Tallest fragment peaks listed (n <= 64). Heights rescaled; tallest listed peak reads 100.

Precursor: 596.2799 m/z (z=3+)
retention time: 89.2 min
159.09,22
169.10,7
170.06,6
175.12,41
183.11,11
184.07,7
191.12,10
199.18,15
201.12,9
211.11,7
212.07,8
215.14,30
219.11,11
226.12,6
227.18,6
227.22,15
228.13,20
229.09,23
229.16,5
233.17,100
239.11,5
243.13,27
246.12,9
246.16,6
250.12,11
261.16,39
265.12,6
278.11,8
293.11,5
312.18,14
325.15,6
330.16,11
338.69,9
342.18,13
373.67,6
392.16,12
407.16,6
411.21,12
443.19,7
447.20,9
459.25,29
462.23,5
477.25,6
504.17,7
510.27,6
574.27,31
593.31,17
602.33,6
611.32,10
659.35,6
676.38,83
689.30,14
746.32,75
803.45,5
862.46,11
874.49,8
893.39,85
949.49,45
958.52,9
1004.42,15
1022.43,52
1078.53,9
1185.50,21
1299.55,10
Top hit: FLLNNYEFGDDFHR
Confidence: 99%
Modified residues: none
Chemical formula: C83H111N21O24
Share of listed intensity explained: 59%
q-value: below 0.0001
Species: Danio rerio
Measured neutral mass: 1785.818 Da
Order not fixed by the main ion series: F1-L2, L3-N4
Labelled peaks:
mz,ion
175.12,y1
199.18,internal-LL-28
227.18,internal-LL
228.13,internal-LN
229.09,internal-NN
233.17,a2
250.12,internal-NY-28
261.16,b2
265.12,internal-YE-28
278.11,internal-NY
293.11,internal-YE
312.18,y2
342.18,internal-LNN
373.67,y6^2+
392.16,internal-NNY
407.16,internal-NYE
447.20,y7^2+
459.25,y3
574.27,y4
602.33,b5
689.30,y5
746.32,y6
893.39,y7
1004.42,y8-18
1022.43,y8
1185.50,y9
1299.55,y10

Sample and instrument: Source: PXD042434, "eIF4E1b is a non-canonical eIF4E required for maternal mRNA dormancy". Source organism: Danio rerio. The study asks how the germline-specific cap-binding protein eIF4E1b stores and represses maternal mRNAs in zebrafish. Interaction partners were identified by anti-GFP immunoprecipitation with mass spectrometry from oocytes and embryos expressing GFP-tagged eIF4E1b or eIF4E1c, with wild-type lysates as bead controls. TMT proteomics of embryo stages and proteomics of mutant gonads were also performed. The digesting enzyme was trypsin. Dissociation method: HCD.